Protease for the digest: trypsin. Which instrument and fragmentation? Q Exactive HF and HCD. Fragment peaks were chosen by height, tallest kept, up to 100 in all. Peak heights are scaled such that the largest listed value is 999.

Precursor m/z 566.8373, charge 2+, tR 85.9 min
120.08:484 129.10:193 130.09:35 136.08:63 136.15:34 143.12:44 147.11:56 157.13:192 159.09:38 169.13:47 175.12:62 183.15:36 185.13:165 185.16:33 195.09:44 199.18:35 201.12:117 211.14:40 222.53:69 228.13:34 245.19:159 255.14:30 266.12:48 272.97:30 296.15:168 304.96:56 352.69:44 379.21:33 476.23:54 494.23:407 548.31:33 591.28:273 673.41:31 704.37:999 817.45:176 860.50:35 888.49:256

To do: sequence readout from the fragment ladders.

The 2+ precursor at m/z 566.8373 corresponds to a neutral mass of 1131.660 Da.

The b series goes from the N-terminus, and its starting value is a proton (1.007):
b2 195.09: +194.08 = a gap that could be G + H
b3 266.12: +71.03 = A
b4 379.21: +113.09 = L/I
b5 494.23: +115.02 = D
b6 591.28: +97.05 = P
b7 704.37: +113.09 = L/I
b8 817.45: +113.08 = L/I
b9 888.49: +71.04 = A
The last b ion falls 226.17 short of MH+ minus water, which corresponds to perhaps L/I + L/I

Result: {194.08}ALDPLLA{226.17}, incomplete where a mass is shown. Any L could be I.

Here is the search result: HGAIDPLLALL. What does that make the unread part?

The gap of 194.08 is HG, calculated 194.080.
The gap of 226.17 is LL, calculated 226.168.
Its calculated mass is 1131.665 Da, and the precursor gives 1131.660.

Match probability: 0.99
Annotation: internal AI-CO 157.13 | internal PL-CO 183.15 | internal AI 185.13 | b2+ 195.09 | internal PL 211.14 | y2+ 245.19 | b3+ 266.12 | b6++ 296.15 | b7++ 352.69 | b4+ 379.21 | b5-H2O+ 476.23 | b5+ 494.23 | b6+ 591.28 | b7+ 704.37 | b8+ 817.45 | a9+ 860.50 | b9+ 888.49